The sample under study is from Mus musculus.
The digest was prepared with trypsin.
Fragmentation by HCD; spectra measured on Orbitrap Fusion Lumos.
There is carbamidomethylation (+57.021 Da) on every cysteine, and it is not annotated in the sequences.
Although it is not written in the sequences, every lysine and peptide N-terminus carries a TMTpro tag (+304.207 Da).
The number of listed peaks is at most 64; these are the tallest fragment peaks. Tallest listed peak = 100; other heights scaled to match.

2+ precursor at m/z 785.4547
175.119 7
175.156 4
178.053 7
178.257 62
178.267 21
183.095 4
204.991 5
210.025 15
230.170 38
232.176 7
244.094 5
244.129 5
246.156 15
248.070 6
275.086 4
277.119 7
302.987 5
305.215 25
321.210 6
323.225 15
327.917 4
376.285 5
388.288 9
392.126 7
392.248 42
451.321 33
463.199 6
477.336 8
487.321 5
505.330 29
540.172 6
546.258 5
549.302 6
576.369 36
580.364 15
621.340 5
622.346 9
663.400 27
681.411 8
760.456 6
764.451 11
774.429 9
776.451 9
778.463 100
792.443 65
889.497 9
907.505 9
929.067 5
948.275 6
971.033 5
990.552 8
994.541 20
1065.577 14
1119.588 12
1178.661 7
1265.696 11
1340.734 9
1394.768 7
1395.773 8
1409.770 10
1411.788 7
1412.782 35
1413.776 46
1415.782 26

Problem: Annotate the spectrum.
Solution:
451.32	y1
580.36	y2
681.41	y3
778.46	y4
907.51	y5
994.54	y6
1065.58	y7
1178.66	y8
392.25	b1
505.33	b2
576.37	b3
663.40	b4
792.44	b5
889.50	b6
990.55	b7
1119.59	b8
760.46	y4-18
487.32	b2-18
774.43	b5-18
477.34	a2
764.45	a5
776.45	precursor-18^2+
305.22	tag ion

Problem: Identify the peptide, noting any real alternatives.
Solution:
1) SIASEPTEK, 99%

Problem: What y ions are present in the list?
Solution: y1, y2, y3, y4, y5, y6, y7 and y8.

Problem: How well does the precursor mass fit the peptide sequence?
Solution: Calculated m/z: 785.4526; error: +2.7 ppm.